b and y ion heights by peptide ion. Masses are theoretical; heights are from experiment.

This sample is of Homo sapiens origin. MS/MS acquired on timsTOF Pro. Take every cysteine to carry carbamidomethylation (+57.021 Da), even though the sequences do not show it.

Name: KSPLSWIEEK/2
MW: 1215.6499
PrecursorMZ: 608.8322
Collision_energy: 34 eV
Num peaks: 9
405.198 481 y(3)
518.282 554 y(4)
699.382 532 b(6)
704.361 525 y(5)
791.393 963 y(6)
904.477 410 y(7)
1001.530 999 y(8)
1070.552 251 b(9)
1088.562 359 y(9)

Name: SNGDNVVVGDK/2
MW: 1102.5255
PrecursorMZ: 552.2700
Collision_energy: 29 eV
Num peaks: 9
259.104 779 b(3)
319.161 755 y(3)
418.230 966 y(4)
517.298 690 y(5)
616.366 650 y(6)
686.310 999 b(7)
730.409 641 y(7)
845.436 552 y(8)
902.458 552 y(9)

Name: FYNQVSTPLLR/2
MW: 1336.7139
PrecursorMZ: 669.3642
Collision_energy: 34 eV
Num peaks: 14
288.203 95 y(2)
311.139 99 b(2)
425.182 280 b(3)
498.340 60 y(4)
553.241 111 b(4)
599.388 72 y(5)
652.309 51 b(5)
686.420 999 y(6)
739.341 63 b(6)
785.488 296 y(7)
840.389 99 b(7)
913.547 230 y(8)
1027.589 116 y(9)
1163.609 94 b(10)